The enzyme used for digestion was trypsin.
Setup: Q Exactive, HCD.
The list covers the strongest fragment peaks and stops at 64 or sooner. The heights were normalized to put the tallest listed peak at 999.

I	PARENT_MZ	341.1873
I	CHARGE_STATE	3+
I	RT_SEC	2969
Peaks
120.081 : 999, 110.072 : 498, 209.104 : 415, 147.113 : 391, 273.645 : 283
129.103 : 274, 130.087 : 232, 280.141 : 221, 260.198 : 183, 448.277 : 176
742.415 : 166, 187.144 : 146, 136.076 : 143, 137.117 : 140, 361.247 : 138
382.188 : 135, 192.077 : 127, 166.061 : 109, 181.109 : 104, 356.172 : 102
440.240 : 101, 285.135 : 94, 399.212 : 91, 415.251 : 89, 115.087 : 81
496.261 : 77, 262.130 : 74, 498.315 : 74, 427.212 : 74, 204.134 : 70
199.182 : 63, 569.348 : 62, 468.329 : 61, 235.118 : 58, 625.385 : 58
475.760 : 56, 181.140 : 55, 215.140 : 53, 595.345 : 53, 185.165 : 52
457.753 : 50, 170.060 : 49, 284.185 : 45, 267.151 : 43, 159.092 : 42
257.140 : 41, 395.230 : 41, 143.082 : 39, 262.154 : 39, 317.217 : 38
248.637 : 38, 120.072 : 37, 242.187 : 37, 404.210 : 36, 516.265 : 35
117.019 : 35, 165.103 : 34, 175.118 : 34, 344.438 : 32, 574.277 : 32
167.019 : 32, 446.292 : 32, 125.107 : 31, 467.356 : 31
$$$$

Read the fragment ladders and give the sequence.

Precursor (3+) at m/z 341.1873: neutral mass 1020.540 Da.

The y ions, taken from the C-terminus, build up from water plus a proton (19.018):
y1 147.113: +128.095 = K
y2 260.198: +113.085 = L/I
y3 361.247: +101.049 = T
y4 448.277: +87.030 = S
y5 595.345: +147.068 = F
y6 742.415: +147.070 = F
Subtracting the last y ion from MH+: 279.13 = a stretch of undetermined residues

Beginning at a proton (1.007), read the b ions from the N-terminus:
b2 143.082: +142.075 = maybe A + A
b3 280.141: +137.059 = H
b4 427.212: +147.071 = F
b5 574.277: +147.065 = F

Partial sequence: <gap 142.075>HFFSTLK. Leu and Ile weigh the same, so both are written L.

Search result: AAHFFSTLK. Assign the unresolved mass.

The gap of 142.075 is AA, calculated 142.074.
Whole peptide: calculated 1020.539 Da, measured 1020.540.

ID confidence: firm
Assigned peaks:
ion	m/z
H immonium	110.072
a2	115.087
F immonium	120.081
y1-H2O	129.103
y1-NH3	130.087
b2	143.082
y1	147.113
int(AH-CO)	181.109
int(TL-CO)	187.144
int(AH)	209.104
int(TL)	215.140
y2-H2O	242.187
int(HF-CO)	257.140
y2	260.198
b3-H2O	262.130
b3	280.141
int(HF)	285.135
int(AHF)	356.172
y3	361.247
a4	399.212
b4	427.212
y7²⁺	440.240
y4	448.277
y8²⁺	475.760
b5	574.277
y5	595.345
y6	742.415